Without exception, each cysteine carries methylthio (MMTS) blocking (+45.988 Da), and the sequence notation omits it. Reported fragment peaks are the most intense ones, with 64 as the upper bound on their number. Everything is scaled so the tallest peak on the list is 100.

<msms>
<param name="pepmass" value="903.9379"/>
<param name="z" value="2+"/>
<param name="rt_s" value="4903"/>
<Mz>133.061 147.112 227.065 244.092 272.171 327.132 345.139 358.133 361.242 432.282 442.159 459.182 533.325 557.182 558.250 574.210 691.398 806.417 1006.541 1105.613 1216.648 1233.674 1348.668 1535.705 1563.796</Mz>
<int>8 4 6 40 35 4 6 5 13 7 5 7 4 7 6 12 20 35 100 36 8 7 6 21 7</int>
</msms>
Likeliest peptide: DQTNDQVTVDSATATLK [almost certain]
Mods: none
Monoisotopic mass: 1805.8643 Da
Error: -1.7 ppm
Backbone bonds with an ion: 12 of 16
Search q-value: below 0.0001
Protein match: Isocitrate dehydrogenase [NADP] cytoplasmic (IDP2, P41939)
Taxon: Saccharomyces cerevisiae
Order taken from the database: D1-Q2, T8-V9, S11-A12, T15-L16
Identified fragments:
| m/z | ion |
|---|---|
| 147.112 | y1 |
| 227.065 | b2-NH3 |
| 244.092 | b2 |
| 327.132 | b3-H2O |
| 345.139 | b3 |
| 358.133 | internal-NDQ |
| 361.242 | y3 |
| 432.282 | y4 |
| 442.159 | b4-NH3 |
| 459.182 | b4 |
| 533.325 | y5 |
| 557.182 | b5-NH3 |
| 574.210 | b5 |
| 691.398 | y7 |
| 806.417 | y8 |
| 1006.541 | y10 |
| 1105.613 | y11 |
| 1216.648 | y12-NH3 |
| 1233.674 | y12 |
| 1563.796 | y15 |

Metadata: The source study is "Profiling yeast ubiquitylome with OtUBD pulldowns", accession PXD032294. The sample originates from Saccharomyces cerevisiae. Sample details: material: whole cell lysate, affinity pulldown eluate; medium: YPD; time: mid-exponential phase. Protease for the digest: trypsin. The instrument was Q Exactive.